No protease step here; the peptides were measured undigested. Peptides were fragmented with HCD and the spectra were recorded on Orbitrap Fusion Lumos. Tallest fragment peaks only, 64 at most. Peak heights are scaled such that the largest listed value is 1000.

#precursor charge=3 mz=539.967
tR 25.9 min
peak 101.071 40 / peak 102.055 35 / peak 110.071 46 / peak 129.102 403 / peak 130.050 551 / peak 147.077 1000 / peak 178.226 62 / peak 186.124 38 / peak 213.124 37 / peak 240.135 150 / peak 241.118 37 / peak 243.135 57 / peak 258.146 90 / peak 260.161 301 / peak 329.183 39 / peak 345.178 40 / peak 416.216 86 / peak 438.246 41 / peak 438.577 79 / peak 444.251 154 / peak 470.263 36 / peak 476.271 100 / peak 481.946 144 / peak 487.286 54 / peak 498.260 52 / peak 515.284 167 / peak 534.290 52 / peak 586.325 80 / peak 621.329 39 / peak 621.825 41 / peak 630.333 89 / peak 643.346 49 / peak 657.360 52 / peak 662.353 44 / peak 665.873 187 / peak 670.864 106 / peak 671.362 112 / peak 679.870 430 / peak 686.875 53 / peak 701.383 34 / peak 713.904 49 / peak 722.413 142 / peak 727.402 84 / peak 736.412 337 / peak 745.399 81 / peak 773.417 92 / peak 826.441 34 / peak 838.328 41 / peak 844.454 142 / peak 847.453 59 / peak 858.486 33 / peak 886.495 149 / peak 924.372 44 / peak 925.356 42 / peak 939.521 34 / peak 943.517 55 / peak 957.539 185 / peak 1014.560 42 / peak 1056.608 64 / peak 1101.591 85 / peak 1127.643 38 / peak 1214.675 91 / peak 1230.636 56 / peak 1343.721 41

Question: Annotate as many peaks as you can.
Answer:
mz,ion
147.077,y1+ +Q
260.161,y2+ +L
847.453,y8+
745.399,y15++
258.146,b2+ +KE
345.178,b3+ +S
416.216,b4+ +A
515.284,b5+ +V
586.325,b6+ +A
643.346,b7+ +G
1014.560,b10+ +KDK
630.333,b13++ +TGS
679.870,b14++ +V
736.412,b15++ +L
130.050,y1-NH3+
243.135,y2-NH3+
957.539,y9-H2O+
1343.721,y14-NH3+
240.135,b2-H2O+
241.118,b2-NH3+
498.260,b5-NH3+
621.329,b13-H2O++
621.825,b13-NH3++
670.864,b14-H2O++
671.362,b14-NH3++
727.402,b15-H2O++
487.286,a5+
534.290,parent-NH3+++
186.124,int. GK
329.183,int. SAVA
101.071,immonium Q
102.055,immonium E

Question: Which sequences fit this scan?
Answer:
  KESAVAGKDKTGSVLQ (99%)

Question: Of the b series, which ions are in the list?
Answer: b2, b3, b4, b5, b6, b7, b10, b13, b14 and b15.

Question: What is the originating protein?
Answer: Uncharacterized protein (LOC123417047, A0A8I6WWX2, Hordeum vulgare), residues 166 to 181 (shared; other genes: 2).

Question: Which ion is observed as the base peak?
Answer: The ion observed at m/z 147.077 is y1+. It represents the last residue (Q), charge 1+.

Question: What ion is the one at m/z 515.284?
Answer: Peak at m/z 515.284, assigned b5+: the first 5 residues (KESAV), charge 1+.